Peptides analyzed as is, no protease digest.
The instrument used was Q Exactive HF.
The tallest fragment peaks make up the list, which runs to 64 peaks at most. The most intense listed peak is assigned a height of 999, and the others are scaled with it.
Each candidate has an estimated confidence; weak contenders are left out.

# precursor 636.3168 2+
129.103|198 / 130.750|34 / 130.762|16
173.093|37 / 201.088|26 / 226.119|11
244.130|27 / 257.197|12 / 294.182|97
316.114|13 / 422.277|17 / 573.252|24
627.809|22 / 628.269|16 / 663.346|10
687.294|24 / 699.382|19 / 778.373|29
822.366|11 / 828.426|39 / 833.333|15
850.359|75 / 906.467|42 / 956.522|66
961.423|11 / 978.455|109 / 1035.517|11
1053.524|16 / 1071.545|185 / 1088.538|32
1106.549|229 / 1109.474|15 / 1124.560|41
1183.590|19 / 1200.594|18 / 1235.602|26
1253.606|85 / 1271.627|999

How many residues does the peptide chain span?
10 amino acid residues.

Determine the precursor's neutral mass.
1270.619 Da, where the mass equals 2 times (m/z − 1.00728).

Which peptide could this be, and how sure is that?
AEDKENYKKF
Estimated probability: 99%
Not ruled out: none

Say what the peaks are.
1271.627 [parent+], 1106.549 [b9+], 1071.545 [y8+], 978.455 [b8+], 294.182 [y2+], 850.359 [b7+], 956.522 [y7+], 828.426 [y6+], 173.093 [a2+], 1088.538 [b9-H2O+], 244.130 [int(DK)], 201.088 [b2+], 573.252 [b5+], 687.294 [b6+], 627.809 [parent-NH3++], 699.382 [y5+], 1200.594 [y9+], 422.277 [y3+], 833.333 [b7-NH3+], 316.114 [b3+], 257.197 [int(KK)], 822.366 [a7+], 961.423 [b8-NH3+]

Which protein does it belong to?
Heat shock protein HSP 90-alpha (HSP90AA1, P07900), residues 428 to 437 (not unique: other genes encoding it, 1).

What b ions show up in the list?
b2, b3, b5, b6, b7, b8 and b9.

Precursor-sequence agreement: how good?
Compared with the calculated m/z (636.3170), the error amounts to -0.3 ppm.

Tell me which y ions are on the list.
y2, y3, y5, y6, y7, y8 and y9.